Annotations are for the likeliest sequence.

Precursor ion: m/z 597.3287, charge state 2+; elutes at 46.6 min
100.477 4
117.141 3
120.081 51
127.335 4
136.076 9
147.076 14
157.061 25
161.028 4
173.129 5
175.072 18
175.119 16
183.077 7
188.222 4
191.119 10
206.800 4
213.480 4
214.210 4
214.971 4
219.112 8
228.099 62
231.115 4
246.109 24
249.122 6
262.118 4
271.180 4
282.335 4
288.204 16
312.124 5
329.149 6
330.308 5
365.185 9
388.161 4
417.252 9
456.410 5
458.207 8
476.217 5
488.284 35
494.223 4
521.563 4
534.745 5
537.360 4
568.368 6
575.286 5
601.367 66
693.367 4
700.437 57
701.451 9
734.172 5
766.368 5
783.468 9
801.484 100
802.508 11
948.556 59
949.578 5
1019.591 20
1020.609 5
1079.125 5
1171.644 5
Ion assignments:
175.119,y1
288.204,y2
488.284,y4
601.367,y5
700.437,y6
801.484,y7
948.556,y8
1019.591,y9
175.072,b2
246.109,b3
494.223,b5
271.180,y2-NH3
783.468,y7-H2O
157.061,b2-H2O
228.099,b3-H2O
476.217,b5-H2O
575.286,b6-H2O
147.076,a2
191.119,int AF-CO
219.112,int AF
231.115,int FT-H2O
249.122,int FT
120.081,immonium F
Ranked matches: {"SSAFTVLAELR": "99%"}
PTMs: none; Theoretical neutral mass: 1192.6452 Da; Error: -2.0 ppm; Species: Homo sapiens; Precursor neutral mass: 1192.643 Da; Order not fixed by the main ion series: A8-E9

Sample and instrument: Organism: Homo sapiens. Which fragmentation method? HCD.